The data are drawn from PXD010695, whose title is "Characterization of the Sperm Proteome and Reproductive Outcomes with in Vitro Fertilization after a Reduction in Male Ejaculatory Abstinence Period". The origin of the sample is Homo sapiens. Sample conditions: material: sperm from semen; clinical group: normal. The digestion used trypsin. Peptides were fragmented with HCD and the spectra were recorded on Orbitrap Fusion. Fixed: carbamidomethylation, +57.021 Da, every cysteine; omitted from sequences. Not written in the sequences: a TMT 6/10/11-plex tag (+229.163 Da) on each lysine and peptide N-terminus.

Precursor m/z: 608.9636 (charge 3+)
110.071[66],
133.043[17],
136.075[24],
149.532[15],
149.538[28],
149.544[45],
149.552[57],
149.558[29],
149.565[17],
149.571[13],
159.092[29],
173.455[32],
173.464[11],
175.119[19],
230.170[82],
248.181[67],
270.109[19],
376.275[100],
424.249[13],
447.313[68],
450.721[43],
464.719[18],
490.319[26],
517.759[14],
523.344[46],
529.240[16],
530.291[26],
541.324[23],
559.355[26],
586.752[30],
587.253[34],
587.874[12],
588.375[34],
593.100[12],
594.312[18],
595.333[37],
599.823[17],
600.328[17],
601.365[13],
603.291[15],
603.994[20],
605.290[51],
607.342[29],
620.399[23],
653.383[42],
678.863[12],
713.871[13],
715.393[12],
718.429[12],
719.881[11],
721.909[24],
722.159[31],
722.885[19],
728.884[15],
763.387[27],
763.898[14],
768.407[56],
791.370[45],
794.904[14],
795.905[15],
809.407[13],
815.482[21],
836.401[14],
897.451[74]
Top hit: NTCWHEDYNK (confidence 99%)
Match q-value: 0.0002
From protein: Dynein axonemal heavy chain 2 (DNAH2, Q9P225)
Taxon: Homo sapiens
Precursor neutral mass: 1823.869 Da
Residues the ladder does not order: N1-C3
Peak annotations:
imm H 110.07
imm C(cam) 133.04
imm Y 136.08
imm W 159.09
whole tag 230.17
y1 376.28
b5²⁺ 464.72
y2 490.32
y6²⁺ 517.76
b6²⁺ 529.24
b7²⁺ 586.75
b7²⁺ M+1 587.25
precursor-NH3³⁺ 603.29
b3 605.29
y3 653.38
y4 768.41
b4 791.37
y5 897.45